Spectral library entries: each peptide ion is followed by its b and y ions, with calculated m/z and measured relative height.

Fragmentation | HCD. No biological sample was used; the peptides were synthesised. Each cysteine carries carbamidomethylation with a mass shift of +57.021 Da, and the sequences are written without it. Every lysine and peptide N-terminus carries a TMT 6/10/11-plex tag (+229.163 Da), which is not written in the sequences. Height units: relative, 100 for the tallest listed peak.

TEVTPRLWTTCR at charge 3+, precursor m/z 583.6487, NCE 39
175.119 (81%) (y1)
331.218 (23%) (b1)
335.150 (19%) (y2)
436.197 (13%) (y3)
457.269 (79%) (b6^2)
460.260 (96%) (b2)
513.811 (11%) (b7^2)
537.245 (68%) (y4)
545.285 (21%) (y8^2)
559.329 (100%) (b3)
595.809 (13%) (y9^2)
606.851 (15%) (b8^2)
645.343 (72%) (y10^2)
657.374 (28%) (b9^2)
660.377 (94%) (b4)
707.898 (49%) (b10^2)
709.864 (23%) (y11^2)
723.324 (79%) (y5)
787.914 (57%) (b11^2)
836.408 (60%) (y6)

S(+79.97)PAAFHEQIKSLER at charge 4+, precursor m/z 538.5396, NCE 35
175.119 (22%) (y1)
304.162 (1%) (y2)
397.169 (30%) (b1)
417.246 (2%) (y3)
431.271 (10%) (y5^2)
456.931 (53%) (y9^3)
460.715 (12%) (b6^2)
487.813 (15%) (y6^2)
494.221 (1%) (b2)
504.278 (6%) (y4)
505.954 (10%) (y10^3)
525.236 (10%) (b7^2)
529.633 (7%) (y11^3)
549.960 (2%) (b10^3)
551.843 (51%) (y7^2)
565.258 (19%) (b3)
578.971 (2%) (b11^3)
585.663 (17%) (y13^3)
589.266 (4%) (b8^2)
616.364 (100%) (y8^2)
616.666 (2%) (b12^3)
636.296 (25%) (b4)
659.680 (2%) (b13^3)
684.893 (43%) (y9^2)
758.428 (11%) (y10^2)
783.364 (18%) (b5)
793.946 (8%) (y11^2)
829.465 (2%) (y12^2)

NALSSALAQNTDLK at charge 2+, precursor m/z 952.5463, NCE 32
344.213 (20%) (b1)
376.276 (100%) (y1)
415.250 (32%) (b2)
489.360 (62%) (y2)
528.334 (32%) (b3)
604.387 (10%) (y3)
615.366 (20%) (b4)
702.398 (16%) (b5)
705.434 (9%) (y4)
745.425 (5%) (y12^2)
773.435 (29%) (b6)
819.477 (16%) (y5)
886.520 (30%) (b7)
947.536 (13%) (y6)
957.557 (22%) (b8)
1018.573 (25%) (y7)
1085.615 (10%) (b9)
1131.657 (14%) (y8)
1199.658 (6%) (b10)
1202.694 (8%) (y9)
1289.726 (10%) (y10)
1300.706 (4%) (b11)
1376.758 (23%) (y11)
1415.733 (21%) (b12)
1489.842 (8%) (y12)
1528.817 (14%) (b13)

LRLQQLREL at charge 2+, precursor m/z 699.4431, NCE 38
132.102 (4%) (y1)
261.145 (4%) (y2)
343.254 (25%) (b1)
370.753 (8%) (b4^2)
417.246 (14%) (y3)
434.782 (14%) (b5^2)
491.324 (21%) (b6^2)
499.355 (17%) (b2)
528.320 (12%) (y8^2)
530.330 (11%) (y4)
569.375 (100%) (b7^2)
633.896 (65%) (b8^2)
658.388 (7%) (y5)
740.498 (11%) (b4)
786.447 (13%) (y6)
868.557 (12%) (b5)
899.531 (30%) (y7)
981.641 (15%) (b6)
1055.632 (5%) (y8)

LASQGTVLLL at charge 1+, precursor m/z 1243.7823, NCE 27
343.254 (9%) (b1)
414.291 (13%) (b2)
501.323 (9%) (b3)
629.382 (22%) (b4)
686.403 (10%) (b5)
787.451 (33%) (b6)
830.498 (1%) (y8)
886.520 (76%) (b7)
901.535 (1%) (y9)
999.604 (98%) (b8)
1112.688 (100%) (b9)

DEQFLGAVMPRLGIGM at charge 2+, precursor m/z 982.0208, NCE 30
150.058 (2%) (y1)
207.080 (7%) (y2)
320.164 (4%) (y3)
345.197 (100%) (b1)
474.240 (86%) (b2)
490.269 (6%) (y5)
602.298 (82%) (b3)
646.370 (4%) (y6)
737.390 (41%) (b11^2)
743.423 (86%) (y7)
749.367 (86%) (b4)
793.932 (12%) (b12^2)
822.443 (12%) (b13^2)
862.451 (87%) (b5)
874.464 (64%) (y8)
878.984 (39%) (b14^2)
907.495 (32%) (b15^2)
919.472 (35%) (b6)
990.509 (64%) (b7)
1044.569 (22%) (y10)
1089.578 (69%) (b8)
1101.591 (99%) (y11)
1214.675 (43%) (y12)
1220.618 (63%) (b9)
1361.743 (32%) (y13)
1489.802 (25%) (y14)
1618.844 (20%) (y15)

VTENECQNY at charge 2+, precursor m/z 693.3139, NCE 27
182.081 (8%) (y1)
296.124 (13%) (y2)
329.239 (10%) (b1)
424.183 (2%) (y3)
430.286 (10%) (b2)
559.329 (24%) (b3)
584.213 (3%) (y4)
673.372 (39%) (b4)
802.414 (100%) (b5)
962.445 (62%) (b6)
1090.504 (43%) (b7)
1204.547 (6%) (b8)

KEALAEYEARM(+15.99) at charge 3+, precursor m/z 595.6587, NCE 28
358.739 (33%) (b2^2)
393.191 (44%) (y3)
394.258 (33%) (b3^2)
450.800 (44%) (b4^2)
486.318 (33%) (b5^2)
550.839 (44%) (b6^2)
632.371 (22%) (b7^2)
696.892 (100%) (b8^2)
732.411 (22%) (b9^2)

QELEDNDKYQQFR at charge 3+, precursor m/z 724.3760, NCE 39
120.081 (33%) (immonium F)
175.119 (61%) (y1)
322.187 (16%) (y2)
358.229 (64%) (b1)
450.246 (15%) (y3)
487.271 (100%) (b2)
549.817 (16%) (y6^2)
578.305 (12%) (y4)
600.355 (30%) (b3)
664.351 (9%) (y8^2)
715.880 (7%) (b8^2)
721.865 (2%) (y9^2)
729.398 (22%) (b4)
741.368 (17%) (y5)
844.425 (32%) (b5)
861.441 (4%) (b10^2)
907.450 (3%) (y12^2)
925.470 (5%) (b11^2)
958.468 (7%) (b6)
1073.495 (35%) (b7)
1098.626 (8%) (y6)
1327.696 (3%) (y8)
1442.723 (3%) (y9)

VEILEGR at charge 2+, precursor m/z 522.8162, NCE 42
175.119 (38%) (y1)
232.140 (100%) (y2)
329.239 (24%) (b1)
361.183 (4%) (y3)
458.281 (83%) (b2)
474.267 (8%) (y4)
571.365 (71%) (b3)
587.351 (18%) (y5)
684.449 (29%) (b4)
716.394 (18%) (y6)
813.492 (19%) (b5)

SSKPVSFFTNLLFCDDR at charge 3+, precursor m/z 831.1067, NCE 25
175.119 (32%) (y1)
290.146 (67%) (y2)
381.250 (17%) (b3^2)
479.310 (19%) (b5^2)
522.826 (13%) (b6^2)
565.203 (6%) (y4)
596.361 (19%) (b7^2)
669.895 (31%) (b8^2)
712.272 (22%) (y5)
720.419 (21%) (b9^2)
777.440 (21%) (b10^2)
833.982 (36%) (b11^2)
890.524 (44%) (b12^2)
938.440 (6%) (y7)
964.058 (18%) (b13^2)
1044.074 (5%) (b14^2)
1052.483 (10%) (y8)
1088.059 (4%) (y16^2)
1101.587 (100%) (b15^2)
1153.531 (14%) (y9)
1159.101 (50%) (b16^2)
1300.599 (8%) (y10)
1534.699 (4%) (y12)
1730.821 (3%) (y14)